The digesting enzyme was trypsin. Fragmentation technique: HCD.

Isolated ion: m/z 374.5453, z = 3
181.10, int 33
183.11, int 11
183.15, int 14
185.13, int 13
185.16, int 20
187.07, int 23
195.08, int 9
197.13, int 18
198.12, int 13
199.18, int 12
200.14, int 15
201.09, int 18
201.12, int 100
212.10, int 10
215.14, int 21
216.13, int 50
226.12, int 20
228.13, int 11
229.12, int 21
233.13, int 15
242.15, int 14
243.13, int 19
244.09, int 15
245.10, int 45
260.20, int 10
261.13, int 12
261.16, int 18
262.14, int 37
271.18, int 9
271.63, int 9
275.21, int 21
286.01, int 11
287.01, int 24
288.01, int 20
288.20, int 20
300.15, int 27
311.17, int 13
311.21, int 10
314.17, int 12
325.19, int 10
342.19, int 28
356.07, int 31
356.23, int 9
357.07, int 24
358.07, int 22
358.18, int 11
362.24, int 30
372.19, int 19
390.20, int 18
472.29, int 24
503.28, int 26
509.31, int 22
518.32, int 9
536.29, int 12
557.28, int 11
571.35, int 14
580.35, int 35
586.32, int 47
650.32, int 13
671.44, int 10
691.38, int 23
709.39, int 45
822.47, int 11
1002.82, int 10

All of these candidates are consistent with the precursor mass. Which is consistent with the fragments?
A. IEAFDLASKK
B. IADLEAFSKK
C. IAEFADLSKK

IADLEAFSKK, choice B. Tally of matched b and y ions: 4 for A, 8 for B and 4 for C.

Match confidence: 0.99
Identified fragments:
| m/z | ion |
|---|---|
| 185.13 | b_2 |
| 275.21 | y_2 |
| 300.15 | b_3 |
| 362.24 | y_3 |
| 509.31 | y_4 |
| 580.35 | y_5 |
| 691.38 | y_6-H2O |
| 709.39 | y_6 |
| 822.47 | y_7 |